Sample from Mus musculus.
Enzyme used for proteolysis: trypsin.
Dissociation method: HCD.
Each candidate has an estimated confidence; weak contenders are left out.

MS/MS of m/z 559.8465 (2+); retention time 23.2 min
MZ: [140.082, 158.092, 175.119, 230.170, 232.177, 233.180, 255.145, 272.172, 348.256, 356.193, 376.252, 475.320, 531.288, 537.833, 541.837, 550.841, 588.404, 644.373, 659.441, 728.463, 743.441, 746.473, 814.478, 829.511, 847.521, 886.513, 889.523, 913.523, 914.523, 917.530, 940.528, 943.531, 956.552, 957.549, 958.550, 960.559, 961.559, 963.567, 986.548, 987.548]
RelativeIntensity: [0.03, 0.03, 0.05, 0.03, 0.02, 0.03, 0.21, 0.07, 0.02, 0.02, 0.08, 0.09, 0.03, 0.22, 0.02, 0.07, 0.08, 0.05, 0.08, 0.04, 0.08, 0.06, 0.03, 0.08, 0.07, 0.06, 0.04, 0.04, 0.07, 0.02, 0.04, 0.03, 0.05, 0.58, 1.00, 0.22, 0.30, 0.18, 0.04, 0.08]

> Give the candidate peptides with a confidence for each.
1. (+304.21)-AVLASTPR [99%]

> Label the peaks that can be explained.
158.092 [y1-NH3]; 175.119 [y1]; 255.145 [y2-NH3]; 272.172 [y2]; 348.256 [a1]; 356.193 [y3-NH3]; 376.252 [b1]; 475.320 [b2]; 531.288 [y5]; 550.841 [precursor-H2O^2]; 588.404 [b3]; 644.373 [y6]; 659.441 [b4]; 728.463 [b5-H2O]; 743.441 [y7]; 746.473 [b5]; 829.511 [b6-H2O]; 847.521 [b6]